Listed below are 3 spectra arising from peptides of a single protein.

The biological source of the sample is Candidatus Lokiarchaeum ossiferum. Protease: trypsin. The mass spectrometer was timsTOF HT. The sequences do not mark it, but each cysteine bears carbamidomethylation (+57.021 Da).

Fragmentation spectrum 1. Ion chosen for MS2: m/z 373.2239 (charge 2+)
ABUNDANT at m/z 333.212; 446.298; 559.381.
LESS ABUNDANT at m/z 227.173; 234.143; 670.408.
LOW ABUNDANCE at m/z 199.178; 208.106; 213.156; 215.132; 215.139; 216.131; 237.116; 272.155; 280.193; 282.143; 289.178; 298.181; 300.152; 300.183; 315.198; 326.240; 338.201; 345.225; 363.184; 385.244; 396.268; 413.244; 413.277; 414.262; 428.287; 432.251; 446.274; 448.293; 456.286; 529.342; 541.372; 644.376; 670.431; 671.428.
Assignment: GEIIVSK (confident)
Labelled peaks: 559.38 y5; 446.30 y4; 333.21 y3; 234.14 y2; 227.17 internal-II; 670.41 y6-H2O; 300.15 b3; 216.13 y2-H2O; 326.24 internal-IIV; 199.18 internal-II-CO; 282.14 b3-H2O; 413.28 internal-IIVS; 428.29 y4-H2O; 541.37 y5-H2O; 413.24 b4; 315.20 y3-H2O; 280.19 y5²⁺; 385.24 a4; 272.16 a3; 215.14 y4-NH3²⁺

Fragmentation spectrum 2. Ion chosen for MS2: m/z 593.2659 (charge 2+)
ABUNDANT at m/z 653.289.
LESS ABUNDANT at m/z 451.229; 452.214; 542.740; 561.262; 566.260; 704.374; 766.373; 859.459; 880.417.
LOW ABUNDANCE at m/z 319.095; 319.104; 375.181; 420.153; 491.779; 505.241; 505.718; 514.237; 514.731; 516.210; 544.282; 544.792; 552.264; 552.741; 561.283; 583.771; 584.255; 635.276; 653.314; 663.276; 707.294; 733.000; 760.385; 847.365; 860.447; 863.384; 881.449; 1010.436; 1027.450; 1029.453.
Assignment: TGM(ox)NLSDFER (confident)
Labelled peaks: 653.29 y5; 766.37 y6; 880.42 y7; 451.23 y3; 561.26 parent-CH4SO²⁺; 566.26 y4; 542.74 y9²⁺; 1027.45 y8; 516.21 b5-NH3; 420.15 b4; 863.38 y7-NH3; 584.26 parent-H2O²⁺; 1010.44 y8-NH3; 635.28 y5-H2O; 505.72 y8-NH3²⁺; 375.18 y6-NH3²⁺

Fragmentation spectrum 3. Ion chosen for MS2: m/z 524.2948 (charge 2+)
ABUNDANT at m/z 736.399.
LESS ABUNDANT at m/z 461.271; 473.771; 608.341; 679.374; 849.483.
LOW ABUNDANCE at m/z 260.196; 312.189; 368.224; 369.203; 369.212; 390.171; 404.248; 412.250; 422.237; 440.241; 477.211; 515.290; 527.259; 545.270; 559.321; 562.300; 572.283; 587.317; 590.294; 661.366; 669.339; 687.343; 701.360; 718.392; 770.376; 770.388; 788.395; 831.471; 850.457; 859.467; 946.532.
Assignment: TPIGAFGGSLK (confident)
Labelled peaks: 736.40 y8; 849.48 y9; 473.77 y10²⁺; 608.34 y6; 679.37 y7; 461.27 y5; 946.53 y10; 404.25 y4; 718.39 y8-H2O; 515.29 parent-H2O²⁺; 788.40 b9; 770.39 b9-H2O; 369.21 b4; 312.19 b3; 831.47 y9-H2O; 422.24 b5-H2O; 701.36 b8; 661.37 y7-H2O; 559.32 a6; 260.20 y2; 587.32 b6

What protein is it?
3-ketoacyl-CoA thiolase (NEF87_001581, A0ABY6HP46).

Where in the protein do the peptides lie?
TPIGAFGGSLK (81-91), GEIIVSK (294-300), TGMNLSDFER (389-398).

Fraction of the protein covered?
6%, that is 28 of 478 residues.